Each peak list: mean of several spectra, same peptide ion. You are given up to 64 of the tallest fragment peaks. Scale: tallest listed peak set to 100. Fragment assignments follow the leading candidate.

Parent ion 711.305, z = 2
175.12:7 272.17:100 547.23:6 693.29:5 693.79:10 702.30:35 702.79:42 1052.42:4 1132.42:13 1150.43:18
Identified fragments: y1 +R (175.12), y2 +P (272.17), y4 +C[Carbamidomethyl]D (547.23), b10 (1150.43), b10-H2O (1132.42), parent-H2O 2+ (702.30), parent-NH3 2+ (702.79)
Proposed peptide: VASIEMDEC[Carbamidomethyl]DPR
Match confidence: 0.90
Molecular formula: C56H92N16O23S2; Share of listed intensity explained: 92%; Order not shown by the fragments: V1-E8, C9-D10

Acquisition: Sample: Escherichia coli. Which fragmentation method? HCD.